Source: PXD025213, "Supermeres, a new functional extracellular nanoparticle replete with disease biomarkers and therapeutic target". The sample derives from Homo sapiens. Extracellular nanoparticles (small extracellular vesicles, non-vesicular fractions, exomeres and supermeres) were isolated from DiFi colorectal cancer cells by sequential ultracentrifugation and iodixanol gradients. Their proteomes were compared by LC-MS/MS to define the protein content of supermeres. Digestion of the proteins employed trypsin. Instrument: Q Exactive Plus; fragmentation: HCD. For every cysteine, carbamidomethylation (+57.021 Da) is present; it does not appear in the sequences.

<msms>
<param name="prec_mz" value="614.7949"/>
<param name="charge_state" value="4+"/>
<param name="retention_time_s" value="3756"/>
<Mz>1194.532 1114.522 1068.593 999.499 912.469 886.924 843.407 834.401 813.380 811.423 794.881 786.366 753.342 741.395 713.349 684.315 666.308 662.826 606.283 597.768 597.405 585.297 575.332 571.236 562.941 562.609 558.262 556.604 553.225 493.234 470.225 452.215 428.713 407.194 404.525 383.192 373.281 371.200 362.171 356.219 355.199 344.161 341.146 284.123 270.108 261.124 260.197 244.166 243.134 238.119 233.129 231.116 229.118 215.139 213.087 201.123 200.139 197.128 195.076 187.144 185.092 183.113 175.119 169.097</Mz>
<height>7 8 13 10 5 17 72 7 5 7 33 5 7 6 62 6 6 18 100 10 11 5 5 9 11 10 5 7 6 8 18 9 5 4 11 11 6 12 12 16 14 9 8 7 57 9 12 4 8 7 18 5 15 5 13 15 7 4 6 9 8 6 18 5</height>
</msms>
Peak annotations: 175.119 y1, 585.297 y4, 741.395 y5, 371.200 y5(2+), 428.713 y6(2+), 493.234 y7(2+), 606.283 y9(2+), 404.525 y9(3+), 662.826 y10(2+), 713.349 y11(2+), 794.881 y12(2+), 843.407 y13(2+), 562.609 y13(3+), 886.924 y14(2+), 571.236 b6, 684.315 b7, 1194.532 y9-17, 597.768 y9-17(2+), 786.366 y12-17(2+), 834.401 y13-18(2+), 213.087 b2-18, 284.123 b3-18, 553.225 b6-18, 666.308 b7-18, 753.342 b8-18, 169.097 int. AP, 183.113 int. IS-18, 185.092 int. SP, 187.144 int. TI-28, 197.128 int. TI-18, 201.123 int. IS, 215.139 int. TI, 229.118 int. DI, 233.129 int. PY-28, 261.124 int. PY, 270.108 int. PGD, 341.146 int. APGD, 344.161 int. PYT-18, 362.171 int. PYT, 383.192 int. PGDI, 470.225 int. PGDIS, 562.941 y13(3+) isotope
Call: ETAPGDISPYTIPEEDRHCIR - secure
Chemical formula: C104H162N30O37S
Intensity explained: 80%
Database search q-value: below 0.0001
From protein: Importin-7 (IPO7, O95373)
Position in protein: 72-92
Protein's organism: Homo sapiens
Order not shown by the fragments: E1-D6, P13-E14, H18-I20